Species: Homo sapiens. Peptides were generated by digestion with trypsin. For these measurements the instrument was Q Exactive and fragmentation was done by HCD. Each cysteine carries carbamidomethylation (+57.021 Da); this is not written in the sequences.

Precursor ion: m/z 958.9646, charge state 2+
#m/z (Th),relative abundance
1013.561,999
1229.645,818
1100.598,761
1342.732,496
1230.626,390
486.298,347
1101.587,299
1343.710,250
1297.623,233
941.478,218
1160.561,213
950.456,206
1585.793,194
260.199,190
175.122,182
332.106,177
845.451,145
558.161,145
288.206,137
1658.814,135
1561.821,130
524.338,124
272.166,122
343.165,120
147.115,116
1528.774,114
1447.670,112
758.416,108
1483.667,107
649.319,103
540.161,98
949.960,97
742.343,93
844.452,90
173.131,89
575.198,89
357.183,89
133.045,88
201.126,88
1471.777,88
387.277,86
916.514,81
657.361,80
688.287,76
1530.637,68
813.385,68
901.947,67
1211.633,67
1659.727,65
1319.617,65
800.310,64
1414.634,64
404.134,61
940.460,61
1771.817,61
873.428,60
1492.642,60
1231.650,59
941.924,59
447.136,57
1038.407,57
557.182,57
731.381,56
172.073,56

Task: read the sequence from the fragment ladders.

The precursor is at m/z 958.9646, its charge is 2+, and its neutral mass is 1915.915 Da.

y ladder, starting at 19.018 for water plus a proton, read from the C-terminus:
y1 175.122: +156.104 = R
y2 288.206: +113.084 = L/I
y3 387.277: +99.071 = V
y4 524.338: +137.061 = H
y ion 916.514: +392.176 = a gap, not read here
y ion 1013.561: +97.047 = P
y ion 1100.598: +87.037 = S
y ion 1229.645: +129.047 = E
y ion 1342.732: +113.087 = L/I
y ion 1471.777: +129.045 = E
Taking the last y ion from MH+ leaves 445.14 = a gap, not read here

b ladder, read from the N-terminal end, beginning with a proton (1.007):
b2 172.073: +171.066 = tentatively G + N, order unknown
b3 332.106: +160.033 = C(+57.02)
b ion 575.198: +243.092 = tentatively D + Q, or E + N, or G + W, order unknown
b ion 688.287: +113.089 = L/I
b ion 1530.637: +842.350 = a gap, not read here
The last b ion falls 368.27 short of MH+ minus water, which corresponds to a gap, not read here

From b 332.106, y 1471.777 and the neutral mass: 114.05 = tentatively N, or G + G

From these steps alone: [171.066]C[114.05]ELESP[392.176]HVLR. Mass does not tell L from I, so L stands for either.

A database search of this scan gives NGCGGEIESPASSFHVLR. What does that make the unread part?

NG accounts for the 171.066 gap (calc. 171.064).
GG accounts for the 114.05 gap (calc. 114.043).
ASSF accounts for the 392.176 gap (calc. 392.170).
Calculated mass 1915.885 Da; observed 1915.915 Da.

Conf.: 0.99
Fragment matches: 133.045: imm C(cam); 172.073: b2; 175.122: y1; 288.206: y2; 332.106: b3; 343.165: int. SPAS; 357.183: int. GGEI; 387.277: y3; 524.338: y4; 557.182: b6-H2O; 558.161: b6-NH3; 575.198: b6; 688.287: b7; 800.310: b8-NH3; 873.428: y16²⁺; 901.947: y17²⁺; 916.514: y8; 949.960: precursor-H2O²⁺; 950.456: precursor-NH3²⁺; 1013.561: y9; 1100.598: y10; 1211.633: y11-H2O; 1229.645: y11; 1342.732: y12; 1471.777: y13; 1528.774: y14; 1530.637: b15; 1585.793: y15